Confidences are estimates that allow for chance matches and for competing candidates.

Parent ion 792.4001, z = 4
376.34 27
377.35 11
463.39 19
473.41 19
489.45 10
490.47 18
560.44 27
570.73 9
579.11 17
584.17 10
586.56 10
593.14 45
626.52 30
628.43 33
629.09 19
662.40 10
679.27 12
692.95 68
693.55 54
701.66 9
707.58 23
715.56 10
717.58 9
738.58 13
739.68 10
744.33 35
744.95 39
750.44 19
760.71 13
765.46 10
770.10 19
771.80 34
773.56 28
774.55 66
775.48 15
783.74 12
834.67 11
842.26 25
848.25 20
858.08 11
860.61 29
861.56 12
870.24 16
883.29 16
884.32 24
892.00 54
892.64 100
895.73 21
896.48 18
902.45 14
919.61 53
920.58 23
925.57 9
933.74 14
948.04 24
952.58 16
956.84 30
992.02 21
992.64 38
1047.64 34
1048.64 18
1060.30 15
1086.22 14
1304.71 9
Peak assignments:
376.34	y1
463.39	y2
490.47	b2
593.14	b8 2+
626.52	y3
628.43	b9 2+
692.95	b10 2+
717.58	b4
750.44	y11 2+ or y17 3+
773.56	y4
834.67	b12 2+ or y12-H2O 2+
860.61	y5
861.56	y5 M+1
884.32	b13 2+
892.00	y13 2+
919.61	b6
920.58	b6 M+1
933.74	b14 2+
956.84	y14 2+
992.02	y15 2+
1047.64	b7
1048.64	b7 M+1
Plausible peptides: {"(tmt)-LFNISDQHAEPWVVSGC(cam)HSFYSK(tmt)": 0.99}
Modified residues: a TMT 6/10/11-plex tag on the N-terminus, carbamidomethylation on C17 and a TMT 6/10/11-plex tag on K23
Molecular formula: C139[13C]8H214N34[15N]2O40S
Monoisotopic mass: 3165.5748 Da
Precursor mass error: -1.1 ppm
Bond coverage: 14 of 22
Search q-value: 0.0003
Source protein: Anaphase-promoting complex subunit 7 (ANAPC7, Q9UJX3)
Species: Homo sapiens
Order taken from the database: L1-F2, N3-I4, S5-D6, P11-V13, S15-H18

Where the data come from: The material is from Homo sapiens. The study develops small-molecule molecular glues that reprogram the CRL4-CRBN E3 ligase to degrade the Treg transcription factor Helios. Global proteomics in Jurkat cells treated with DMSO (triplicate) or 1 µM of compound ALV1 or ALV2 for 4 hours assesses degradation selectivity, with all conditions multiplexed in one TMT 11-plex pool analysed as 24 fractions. Enzyme: trypsin. Acquired on Orbitrap Fusion Lumos with CID. Fragment masses are of low resolution, good to about 0.5 m/z.